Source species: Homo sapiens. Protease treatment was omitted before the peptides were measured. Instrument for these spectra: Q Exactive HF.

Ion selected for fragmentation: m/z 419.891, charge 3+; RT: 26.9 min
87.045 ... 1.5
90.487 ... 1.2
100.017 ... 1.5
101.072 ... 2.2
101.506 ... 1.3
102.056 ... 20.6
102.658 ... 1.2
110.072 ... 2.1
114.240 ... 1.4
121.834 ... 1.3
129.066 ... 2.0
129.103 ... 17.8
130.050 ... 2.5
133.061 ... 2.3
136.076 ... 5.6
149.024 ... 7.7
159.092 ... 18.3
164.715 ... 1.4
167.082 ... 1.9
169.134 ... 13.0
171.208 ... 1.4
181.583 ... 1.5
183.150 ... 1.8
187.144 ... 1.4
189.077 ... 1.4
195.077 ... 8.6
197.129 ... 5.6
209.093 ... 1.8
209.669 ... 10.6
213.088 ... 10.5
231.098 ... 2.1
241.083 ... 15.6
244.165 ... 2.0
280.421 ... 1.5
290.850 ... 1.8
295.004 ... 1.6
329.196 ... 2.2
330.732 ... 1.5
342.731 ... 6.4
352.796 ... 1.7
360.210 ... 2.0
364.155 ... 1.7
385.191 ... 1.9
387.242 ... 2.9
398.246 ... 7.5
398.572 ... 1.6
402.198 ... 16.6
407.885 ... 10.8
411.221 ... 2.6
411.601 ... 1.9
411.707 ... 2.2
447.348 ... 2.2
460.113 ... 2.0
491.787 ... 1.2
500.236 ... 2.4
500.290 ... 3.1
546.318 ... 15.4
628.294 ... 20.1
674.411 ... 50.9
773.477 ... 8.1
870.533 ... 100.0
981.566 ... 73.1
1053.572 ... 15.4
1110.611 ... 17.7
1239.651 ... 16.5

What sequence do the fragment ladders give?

The precursor ion (m/z 419.891, charge 3+) has a neutral mass of 1256.651 Da.

y series | from C-terminus | start H2O + H+ (19.018):
y 546.318: +527.300 = an unresolved gap
y 674.411: +128.093 = K
y 773.477: +99.066 = V
y 870.533: +97.056 = P
Spacing between the final y ion and MH+: 387.13 = an unresolved gap

Together the steps give [387.13 Da]PVK[527.300 Da], with each open stretch written as its mass.

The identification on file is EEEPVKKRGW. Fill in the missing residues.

EEE weighs 387.128, for the gap of 387.13.
KRGW weighs 527.297, for the gap of 527.300.
Peptide mass: 1256.651 Da (calculated).

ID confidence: 99%
Fragment assignments:
a1 102.056
Imm-W 159.092
int PV-28 169.134
int PV 197.129
a2 231.098
b2-18 241.083
y7^3 290.850
y5-17^2 329.196
y6^2 387.242
y8^2 500.290
y4 546.318
y5 674.411
y6 773.477
y7 870.533
y8-18 981.566
b9 1053.572
y9-18 1110.611